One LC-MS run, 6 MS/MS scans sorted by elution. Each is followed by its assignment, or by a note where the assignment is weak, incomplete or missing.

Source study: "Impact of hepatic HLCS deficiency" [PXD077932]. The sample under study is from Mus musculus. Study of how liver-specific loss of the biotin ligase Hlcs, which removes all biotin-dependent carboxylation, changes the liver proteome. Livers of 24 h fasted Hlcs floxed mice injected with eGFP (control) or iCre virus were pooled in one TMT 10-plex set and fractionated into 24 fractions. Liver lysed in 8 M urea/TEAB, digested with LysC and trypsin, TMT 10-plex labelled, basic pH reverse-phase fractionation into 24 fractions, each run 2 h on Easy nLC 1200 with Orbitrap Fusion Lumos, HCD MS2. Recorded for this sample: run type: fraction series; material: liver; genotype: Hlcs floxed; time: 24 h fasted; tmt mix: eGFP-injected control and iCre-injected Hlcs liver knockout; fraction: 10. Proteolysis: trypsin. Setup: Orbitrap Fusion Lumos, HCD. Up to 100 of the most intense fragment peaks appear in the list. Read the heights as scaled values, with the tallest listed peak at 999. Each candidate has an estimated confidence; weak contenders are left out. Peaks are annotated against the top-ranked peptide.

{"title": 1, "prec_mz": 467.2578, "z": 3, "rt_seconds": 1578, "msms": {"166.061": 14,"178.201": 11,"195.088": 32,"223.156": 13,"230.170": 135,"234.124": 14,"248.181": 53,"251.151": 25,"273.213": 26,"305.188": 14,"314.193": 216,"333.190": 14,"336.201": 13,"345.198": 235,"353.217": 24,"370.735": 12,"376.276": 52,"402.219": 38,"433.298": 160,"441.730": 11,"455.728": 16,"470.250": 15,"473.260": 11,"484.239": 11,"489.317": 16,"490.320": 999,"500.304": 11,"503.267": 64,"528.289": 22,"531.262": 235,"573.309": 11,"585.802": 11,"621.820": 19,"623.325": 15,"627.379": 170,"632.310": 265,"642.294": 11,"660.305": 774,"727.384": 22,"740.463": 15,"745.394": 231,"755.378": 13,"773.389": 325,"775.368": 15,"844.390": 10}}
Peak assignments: y1 +K[+229.1629] at 376.276, y2 +G at 433.298, y3 +G at 490.320, y4 +H at 627.379, y4(2+) at 314.193, y5 +L at 740.463, y5(2+) at 370.735, y8(2+) +GEE at 528.289, b1 +[+229.1629]-N[+0.9840] at 345.198, b2 +G at 402.219, b3 +E at 531.262, b4 +E at 660.305, b5 +L at 773.389, b6(2+) +H at 455.728, b7(2+) +G at 484.239, b4-H2O at 642.294, b5-H2O at 755.378, a3 at 503.267, a4 at 632.310, a5 at 745.394, internal HG at 195.088, internal LH-CO at 223.156, internal LH at 251.151, tag ion at 230.170
Rank 1: [+229.1629]-N[+0.9840]GEELHGGK[+229.1629]
Estimated probability: 0.99
Next best: nothing close
Chemical formula: C54[13C]8H100N14[15N]2O20
Precursor error: +0.5 ppm
Bonds covered: 8 of 8
Residues the ladder does not order: none

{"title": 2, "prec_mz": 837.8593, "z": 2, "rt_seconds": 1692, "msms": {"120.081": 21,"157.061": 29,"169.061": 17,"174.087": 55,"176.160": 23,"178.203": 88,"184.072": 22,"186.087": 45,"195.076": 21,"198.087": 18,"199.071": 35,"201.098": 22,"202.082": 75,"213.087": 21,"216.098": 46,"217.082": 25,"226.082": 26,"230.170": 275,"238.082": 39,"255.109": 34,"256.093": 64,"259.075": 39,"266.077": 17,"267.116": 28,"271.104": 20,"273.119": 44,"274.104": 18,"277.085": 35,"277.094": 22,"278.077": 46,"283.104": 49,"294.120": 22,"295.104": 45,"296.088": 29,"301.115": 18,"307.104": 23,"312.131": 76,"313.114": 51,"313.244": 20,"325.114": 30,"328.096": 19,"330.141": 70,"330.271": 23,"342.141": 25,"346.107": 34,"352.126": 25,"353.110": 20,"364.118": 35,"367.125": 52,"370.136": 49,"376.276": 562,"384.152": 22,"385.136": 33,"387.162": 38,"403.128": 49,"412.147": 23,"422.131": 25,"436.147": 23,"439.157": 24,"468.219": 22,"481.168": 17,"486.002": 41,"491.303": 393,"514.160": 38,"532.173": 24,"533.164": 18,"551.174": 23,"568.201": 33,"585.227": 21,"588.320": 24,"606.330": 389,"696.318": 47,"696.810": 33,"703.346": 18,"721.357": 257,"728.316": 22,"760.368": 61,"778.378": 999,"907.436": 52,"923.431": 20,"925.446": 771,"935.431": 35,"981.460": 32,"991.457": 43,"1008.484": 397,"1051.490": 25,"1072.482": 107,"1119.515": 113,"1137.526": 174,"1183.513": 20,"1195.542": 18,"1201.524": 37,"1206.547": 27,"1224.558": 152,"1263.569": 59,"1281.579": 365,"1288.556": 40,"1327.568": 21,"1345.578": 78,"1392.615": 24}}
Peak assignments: y1 +K[+229.1629] at 376.276, y2 +D at 491.303, y3 +D at 606.330, y4 +D at 721.357, y5 +G at 778.378, y6 +F at 925.446, y7 +M[+15.9949] at 1072.482, y8 +E at 1201.524, y9 +S at 1288.556, y10 +G at 1345.578, b2 +NS at 202.082, b3 +Q at 330.141, b4 +G at 387.162, y3-H2O at 588.320, y4-H2O at 703.346, y5-H2O at 760.368, y6-H2O at 907.436, y7-CH4SO at 1008.484, y8-CH4SO at 1137.526, y8-H2O at 1183.513, y9-CH4SO at 1224.558, y10-CH4SO at 1281.579, y10-H2O at 1327.568, y11-H2O(2+) at 728.316, b2-H2O at 184.072, b3-H2O at 312.131, b3-NH3 at 313.114, b4-NH3 at 370.136, b6-H2O at 585.227, a2 at 174.087, internal QG at 186.087, internal SQ-H2O at 198.087, internal SE-H2O at 199.071, internal SQ at 216.098, internal SE at 217.082, internal SQG-H2O at 255.109, internal GSE-H2O at 256.093, internal EM[+15.9949]-H2O at 259.075, internal SQG at 273.119, internal GSE at 274.104, internal EM[+15.9949] at 277.085, internal SEM[+15.9949]-H2O at 346.107, internal SEM[+15.9949] at 364.118, immonium F at 120.081, tag ion at 230.170
Rank 1: NSQGSEM[+15.9949]FGDDDK[+229.1629]
Estimated probability: 0.99
Next best: nothing close
Chemical formula: C64[13C]4H104N17[15N]O29S
Precursor error: -0.1 ppm
Bonds covered: 11 of 12
Residues the ladder does not order: N1-S2

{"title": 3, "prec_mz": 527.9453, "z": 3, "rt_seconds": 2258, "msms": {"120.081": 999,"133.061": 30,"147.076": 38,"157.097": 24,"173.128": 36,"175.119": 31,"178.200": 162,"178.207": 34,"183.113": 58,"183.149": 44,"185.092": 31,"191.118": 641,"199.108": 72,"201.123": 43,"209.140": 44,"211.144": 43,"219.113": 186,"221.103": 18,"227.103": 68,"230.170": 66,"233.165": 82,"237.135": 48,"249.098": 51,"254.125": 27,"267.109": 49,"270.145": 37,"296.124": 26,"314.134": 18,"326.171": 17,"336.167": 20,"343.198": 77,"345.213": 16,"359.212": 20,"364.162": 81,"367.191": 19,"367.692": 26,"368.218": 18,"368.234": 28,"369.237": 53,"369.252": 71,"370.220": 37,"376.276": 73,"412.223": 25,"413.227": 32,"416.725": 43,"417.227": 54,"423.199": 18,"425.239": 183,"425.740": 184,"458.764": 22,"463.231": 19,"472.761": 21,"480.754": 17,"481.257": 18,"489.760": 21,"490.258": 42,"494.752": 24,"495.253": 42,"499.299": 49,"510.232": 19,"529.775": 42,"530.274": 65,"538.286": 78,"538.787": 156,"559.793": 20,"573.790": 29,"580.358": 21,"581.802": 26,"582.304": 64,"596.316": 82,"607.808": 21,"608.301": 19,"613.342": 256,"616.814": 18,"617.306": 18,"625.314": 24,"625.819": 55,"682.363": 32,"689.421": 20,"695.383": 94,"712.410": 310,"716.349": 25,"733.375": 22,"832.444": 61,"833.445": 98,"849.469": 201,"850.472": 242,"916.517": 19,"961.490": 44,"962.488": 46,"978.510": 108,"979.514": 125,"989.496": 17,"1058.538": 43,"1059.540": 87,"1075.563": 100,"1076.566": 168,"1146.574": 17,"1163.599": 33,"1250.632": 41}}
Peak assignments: no ion series assigned
Rank 1: none found

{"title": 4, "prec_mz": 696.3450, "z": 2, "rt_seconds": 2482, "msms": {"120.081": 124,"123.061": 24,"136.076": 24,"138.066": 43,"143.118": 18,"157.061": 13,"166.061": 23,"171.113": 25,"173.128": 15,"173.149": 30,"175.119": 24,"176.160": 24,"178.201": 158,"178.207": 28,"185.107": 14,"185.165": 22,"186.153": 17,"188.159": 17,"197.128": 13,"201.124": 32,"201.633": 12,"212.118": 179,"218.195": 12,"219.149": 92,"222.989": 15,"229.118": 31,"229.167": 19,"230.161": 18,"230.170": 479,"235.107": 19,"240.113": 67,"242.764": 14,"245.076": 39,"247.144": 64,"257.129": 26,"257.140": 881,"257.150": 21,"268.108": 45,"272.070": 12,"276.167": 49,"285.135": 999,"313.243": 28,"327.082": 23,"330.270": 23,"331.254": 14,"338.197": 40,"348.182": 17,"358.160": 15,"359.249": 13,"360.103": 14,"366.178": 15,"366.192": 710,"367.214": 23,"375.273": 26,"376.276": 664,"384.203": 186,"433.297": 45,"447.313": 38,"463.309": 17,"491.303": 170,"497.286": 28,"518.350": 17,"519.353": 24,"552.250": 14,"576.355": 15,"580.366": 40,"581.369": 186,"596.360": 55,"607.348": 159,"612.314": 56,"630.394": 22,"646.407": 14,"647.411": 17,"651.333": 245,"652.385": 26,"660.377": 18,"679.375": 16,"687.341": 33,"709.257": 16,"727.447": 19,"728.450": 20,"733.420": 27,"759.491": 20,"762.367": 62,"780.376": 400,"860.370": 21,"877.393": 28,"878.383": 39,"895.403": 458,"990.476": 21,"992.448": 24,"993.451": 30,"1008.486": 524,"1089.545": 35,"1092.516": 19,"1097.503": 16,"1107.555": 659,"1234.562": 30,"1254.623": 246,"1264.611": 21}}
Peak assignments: y1 +K[+229.1629] at 376.276, y2 +D at 491.303, y3 +C[+57.0215] at 651.333, y4 +E at 780.376, y5 +D at 895.403, y6 +L at 1008.486, y7 +V at 1107.555, y8 +F at 1254.623, b2 +HF at 285.135, b3 +V at 384.203, b4 +L at 497.286, b5 +D at 612.314, y1-NH3 at 359.249, y4-H2O at 762.367, y5-H2O at 877.393, y5-NH3 at 878.383, y6-H2O at 990.476, y7-H2O at 1089.545, b3-H2O at 366.192, a2 at 257.140, prec-H2O(2+) at 687.341, internal LD-CO at 201.124, internal FV-CO at 219.149, internal LD at 229.118, internal DE at 245.076, internal FV at 247.144, internal LDE at 358.160, immonium F at 120.081, tag ion at 230.170
Rank 1: HFVLDEC[+57.0215]DK[+229.1629]
Estimated probability: 0.99
Next best: nothing close
Chemical formula: C58[13C]4H95N14[15N]O19S
Precursor error: +0.0 ppm
Bonds covered: 8 of 8
Residues the ladder does not order: none

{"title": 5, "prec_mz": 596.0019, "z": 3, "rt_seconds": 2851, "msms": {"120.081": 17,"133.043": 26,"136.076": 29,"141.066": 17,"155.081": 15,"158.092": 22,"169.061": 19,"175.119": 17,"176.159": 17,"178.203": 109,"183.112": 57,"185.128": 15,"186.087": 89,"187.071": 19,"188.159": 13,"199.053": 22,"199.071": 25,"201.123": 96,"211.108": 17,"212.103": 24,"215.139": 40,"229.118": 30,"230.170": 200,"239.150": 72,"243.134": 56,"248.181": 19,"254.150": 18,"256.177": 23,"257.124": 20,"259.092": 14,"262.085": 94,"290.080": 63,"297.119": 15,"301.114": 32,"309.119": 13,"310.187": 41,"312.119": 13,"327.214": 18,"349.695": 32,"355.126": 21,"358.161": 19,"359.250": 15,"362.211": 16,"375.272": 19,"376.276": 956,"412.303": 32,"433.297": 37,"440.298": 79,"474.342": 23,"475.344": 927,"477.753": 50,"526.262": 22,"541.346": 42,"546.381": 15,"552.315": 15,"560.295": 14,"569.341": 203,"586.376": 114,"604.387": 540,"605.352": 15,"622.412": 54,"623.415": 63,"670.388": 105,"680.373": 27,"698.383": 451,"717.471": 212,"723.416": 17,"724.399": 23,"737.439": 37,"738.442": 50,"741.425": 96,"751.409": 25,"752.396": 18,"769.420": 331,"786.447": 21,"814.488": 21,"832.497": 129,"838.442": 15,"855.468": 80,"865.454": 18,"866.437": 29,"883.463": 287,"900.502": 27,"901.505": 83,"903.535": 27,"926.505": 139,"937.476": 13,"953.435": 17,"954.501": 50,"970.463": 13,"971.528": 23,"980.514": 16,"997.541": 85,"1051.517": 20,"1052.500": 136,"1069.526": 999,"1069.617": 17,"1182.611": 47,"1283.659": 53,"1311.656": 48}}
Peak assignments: y1 +K[+229.1629] at 376.276, y2 +V at 475.344, y3 +E at 604.387, y4 +L at 717.471, y5 +D at 832.497, y6 +A at 903.535, b2 +VR at 256.177, b3 +A at 327.214, b4 +L at 440.298, b5 +E at 569.341, b6 +E at 698.383, b6(2+) at 349.695, b7 +A at 769.420, b8 +N at 883.463, b9 +A at 954.501, b9(2+) at 477.753, b10 +D at 1069.526, b11 +L at 1182.611, b12 +E at 1311.656, y1-NH3 at 359.250, y3-H2O at 586.376, y5-H2O at 814.488, b2-NH3 at 239.150, b2-NH3(2+) at 120.081, b3-NH3 at 310.187, b5-NH3 at 552.315, b6-H2O at 680.373, b7-H2O at 751.409, b7-NH3 at 752.396, b8-H2O at 865.454, b8-NH3 at 866.437, b9-NH3 at 937.476, b10-H2O at 1051.517, b10-NH3 at 1052.500, b10-H2O(2+) at 526.262, a4 at 412.303, a5 at 541.346, a6 at 670.388, a7 at 741.425, a8 at 855.468, a9 at 926.505, a12 at 1283.659, internal AN-CO at 158.092, internal AL at 185.128, internal AN at 186.087, internal AD at 187.071, internal DL-CO at 201.123, internal LE-CO at 215.139, internal DL at 229.118, internal LE at 243.134, internal ANA at 257.124, internal EE at 259.092, internal NAD at 301.114, internal DLE at 358.161, tag ion at 230.170
Rank 1: VRALEEANADLEVK[+229.1629]
Estimated probability: 0.99
Next best: nothing close
Chemical formula: C74[13C]4H133N20[15N]O26
Precursor error: +0.2 ppm
Bonds covered: 12 of 13
Residues the ladder does not order: V1-R2

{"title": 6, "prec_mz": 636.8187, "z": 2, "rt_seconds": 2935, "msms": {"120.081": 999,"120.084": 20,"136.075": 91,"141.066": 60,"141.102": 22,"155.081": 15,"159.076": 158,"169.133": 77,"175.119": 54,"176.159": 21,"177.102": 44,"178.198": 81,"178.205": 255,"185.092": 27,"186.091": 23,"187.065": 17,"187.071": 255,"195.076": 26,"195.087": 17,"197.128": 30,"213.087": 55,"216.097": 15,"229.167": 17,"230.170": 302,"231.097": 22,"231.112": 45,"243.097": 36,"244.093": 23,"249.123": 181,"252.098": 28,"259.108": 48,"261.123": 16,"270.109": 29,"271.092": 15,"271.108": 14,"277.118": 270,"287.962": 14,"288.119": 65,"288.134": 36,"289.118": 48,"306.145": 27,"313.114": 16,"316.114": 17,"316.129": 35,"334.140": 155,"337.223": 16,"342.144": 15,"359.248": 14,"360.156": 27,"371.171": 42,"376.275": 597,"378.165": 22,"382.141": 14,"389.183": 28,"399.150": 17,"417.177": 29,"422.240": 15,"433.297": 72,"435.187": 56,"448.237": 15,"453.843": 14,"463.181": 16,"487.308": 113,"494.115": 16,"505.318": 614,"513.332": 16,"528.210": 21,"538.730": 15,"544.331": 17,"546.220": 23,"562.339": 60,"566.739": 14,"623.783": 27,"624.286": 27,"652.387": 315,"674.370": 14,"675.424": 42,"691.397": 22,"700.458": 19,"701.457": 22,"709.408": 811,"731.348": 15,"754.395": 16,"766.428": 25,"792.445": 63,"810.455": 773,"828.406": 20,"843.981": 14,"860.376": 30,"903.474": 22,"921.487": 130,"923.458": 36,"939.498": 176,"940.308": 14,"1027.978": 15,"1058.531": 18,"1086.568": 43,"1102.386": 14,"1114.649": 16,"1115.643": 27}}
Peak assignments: y1 +K[+229.1629] at 376.275, y2 +E at 505.318, y3 +F at 652.387, y4 +G at 709.408, y5 +T at 810.455, y6 +E at 939.498, y7 +F at 1086.568, b2 +GE at 187.071, b3 +F at 334.140, b4 +E at 463.181, y1-NH3 at 359.248, y2-H2O at 487.308, y4-H2O at 691.397, y5-H2O at 792.445, y6-H2O at 921.487, b3-H2O at 316.129, b5-H2O at 546.220, a2 at 159.076, a3 at 306.145, a4 at 435.187, internal ET-H2O at 213.087, internal ET at 231.097, internal EF-CO at 249.123, internal EF-H2O at 259.108, internal ETG-H2O at 270.109, internal EF at 277.118, internal ETG at 288.119, internal FET-H2O at 360.156, internal FET at 378.165, immonium F at 120.081, tag ion at 230.170
Rank 1: GEFETGFEK[+229.1629]
Estimated probability: 0.99
Next best: nothing close
Chemical formula: C55[13C]4H86N11[15N]O19
Precursor error: -0.6 ppm
Bonds covered: 7 of 8
Residues the ladder does not order: G1-E2